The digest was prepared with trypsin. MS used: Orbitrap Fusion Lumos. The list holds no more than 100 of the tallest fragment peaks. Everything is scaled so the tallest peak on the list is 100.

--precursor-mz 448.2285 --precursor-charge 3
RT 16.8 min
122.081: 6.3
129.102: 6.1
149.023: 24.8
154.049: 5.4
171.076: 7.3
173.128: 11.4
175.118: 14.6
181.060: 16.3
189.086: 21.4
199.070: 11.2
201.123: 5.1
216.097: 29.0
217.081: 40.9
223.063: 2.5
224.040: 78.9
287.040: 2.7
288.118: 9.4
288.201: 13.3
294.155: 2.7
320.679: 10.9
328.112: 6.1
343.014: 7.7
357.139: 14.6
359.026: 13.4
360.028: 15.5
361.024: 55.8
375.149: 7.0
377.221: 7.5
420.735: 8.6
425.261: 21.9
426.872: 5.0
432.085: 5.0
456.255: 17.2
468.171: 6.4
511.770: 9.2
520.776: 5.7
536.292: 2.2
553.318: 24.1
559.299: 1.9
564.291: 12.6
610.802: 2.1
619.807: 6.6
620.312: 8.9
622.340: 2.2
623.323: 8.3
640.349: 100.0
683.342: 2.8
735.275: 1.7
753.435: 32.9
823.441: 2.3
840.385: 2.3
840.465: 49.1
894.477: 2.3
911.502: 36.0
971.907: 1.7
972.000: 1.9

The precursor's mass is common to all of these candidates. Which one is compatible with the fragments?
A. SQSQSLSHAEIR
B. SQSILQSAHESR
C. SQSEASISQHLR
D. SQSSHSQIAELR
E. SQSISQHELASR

C
The counts of b and y ions that match are 5 for A, 4 for B, 15 for C, 5 for D and 4 for E.

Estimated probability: 99%
Fragment ions: y1 = 175.118; y2 = 288.201; y3 = 425.261; y4 = 553.318; y5 = 640.349; y5++ = 320.679; y6 = 753.435; y6++ = 377.221; y7 = 840.465; y7++ = 420.735; y8 = 911.502; y8++ = 456.255; y9++ = 520.776; y10++ = 564.291; b2 = 216.097; y4-NH3 = 536.292; y5-H2O = 622.340; y5-NH3 = 623.323; y7-NH3 = 823.441; y8-NH3 = 894.477; y9-H2O++ = 511.770; y11-NH3++ = 619.807; b2-NH3 = 199.070; internal SI-CO = 173.128; internal SE-CO = 189.086; internal SI = 201.123; internal SE = 217.081; internal SEA = 288.118; internal SEAS = 375.149; y11-NH3++ 13C = 620.312